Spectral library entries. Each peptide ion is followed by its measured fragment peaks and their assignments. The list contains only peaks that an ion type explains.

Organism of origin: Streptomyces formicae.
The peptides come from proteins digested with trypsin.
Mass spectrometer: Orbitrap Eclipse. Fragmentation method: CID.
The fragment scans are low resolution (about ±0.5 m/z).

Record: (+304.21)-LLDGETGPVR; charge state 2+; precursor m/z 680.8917
354.22 4 y3-17
390.35 5 a1
411.16 3 y4-17
418.29 18 b1
428.21 3 y4
512.23 3 y5-17
529.29 48 y5
530.30 4 y5 13C
531.41 11 b2
646.41 94 b3
647.38 7 b3 13C
671.98 22 prec-18(2+)
715.40 100 y7
716.37 12 y7 13C
830.43 15 y8
832.48 40 b5
833.45 5 b5 13C
905.52 4 a6
933.54 12 b6
943.54 35 y9
944.48 4 y9 13C
972.48 2 b7-18
990.57 14 b7
1186.64 12 b9
1187.65 3 b9 13C
Est. probability: 0.99

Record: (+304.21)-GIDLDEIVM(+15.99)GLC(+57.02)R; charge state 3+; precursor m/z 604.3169
335.15 36 y2
376.17 20 y6(2+)
432.74 14 y7(2+)
465.22 19 b6-18(2+)
474.21 26 b6(2+)
505.28 87 y4
506.20 20 y4 13C
521.75 33 b7-18(2+)
530.76 93 b7(2+)
580.30 89 b8(2+)
652.34 100 y5
653.28 13 y5 13C
653.83 60 b9(2+)
682.31 50 b10(2+)
703.41 16 b4
738.91 46 b11(2+)
751.33 78 y6
752.36 20 y6 13C
818.82 14 b12(2+)
864.41 15 y7
947.45 40 b6
948.45 17 b6 13C
1060.55 29 b7
Est. probability: 0.99

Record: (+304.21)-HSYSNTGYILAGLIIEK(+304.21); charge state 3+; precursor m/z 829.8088
451.29 40 y1
452.30 9 y1 13C
562.38 9 y2-18
580.32 58 y2
581.32 15 y2 13C
608.22 10 b8(2+)
664.76 11 b9(2+)
692.39 5 b3
693.45 57 y3
694.45 25 y3 13C
720.86 19 b10(2+)
756.80 26 b11(2+)
784.85 20 b12(2+)
806.48 30 y4
807.49 10 y4 13C
841.89 31 b13(2+)
897.92 47 b14(2+)
919.51 4 y5
954.97 79 b15(2+)
976.61 12 y6
977.64 6 y6 13C
1019.50 100 b16(2+)
1047.69 4 y7
1048.71 3 y7 13C
Est. probability: 0.99

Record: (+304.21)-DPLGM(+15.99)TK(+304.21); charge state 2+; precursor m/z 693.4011
420.24 98 b1
451.32 8 y1
552.34 6 y2
630.38 12 b3
684.40 22 prec-18(2+)
756.50 9 y4
966.57 100 y6
967.51 15 y6 13C
Est. probability: 0.99